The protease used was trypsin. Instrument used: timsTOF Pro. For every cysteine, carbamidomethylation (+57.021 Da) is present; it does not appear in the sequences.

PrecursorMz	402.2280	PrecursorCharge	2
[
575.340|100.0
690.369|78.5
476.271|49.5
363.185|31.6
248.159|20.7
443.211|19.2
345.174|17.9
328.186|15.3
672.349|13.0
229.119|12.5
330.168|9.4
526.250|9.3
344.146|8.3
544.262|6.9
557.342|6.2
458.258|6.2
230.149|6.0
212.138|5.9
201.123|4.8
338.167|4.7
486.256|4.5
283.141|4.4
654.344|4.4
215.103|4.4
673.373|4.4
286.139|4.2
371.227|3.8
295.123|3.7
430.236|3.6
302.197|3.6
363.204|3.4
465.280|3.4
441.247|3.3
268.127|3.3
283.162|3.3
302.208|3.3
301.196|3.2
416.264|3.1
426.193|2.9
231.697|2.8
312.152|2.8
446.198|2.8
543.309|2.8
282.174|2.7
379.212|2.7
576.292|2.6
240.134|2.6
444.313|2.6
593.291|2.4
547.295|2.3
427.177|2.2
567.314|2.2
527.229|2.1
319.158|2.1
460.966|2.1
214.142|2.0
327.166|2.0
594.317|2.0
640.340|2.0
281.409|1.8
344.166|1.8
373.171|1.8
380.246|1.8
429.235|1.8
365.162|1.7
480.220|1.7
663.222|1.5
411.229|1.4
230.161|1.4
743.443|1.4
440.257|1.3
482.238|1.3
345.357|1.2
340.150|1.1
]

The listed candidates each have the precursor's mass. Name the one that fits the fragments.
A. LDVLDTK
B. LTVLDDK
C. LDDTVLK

Option A.

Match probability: 0.98
Identified fragments: 201.123 a2, 215.103 int DV, 229.119 b2, 230.149 y2-H2O, 248.159 y2, 312.152 int LDT-H2O, 328.186 b3, 330.168 int LDT, 345.174 y3-H2O, 363.185 y3, 429.235 int VLDT, 443.211 int DVLD, 458.258 y4-H2O, 476.271 y4, 575.340 y5, 672.349 y6-H2O, 690.369 y6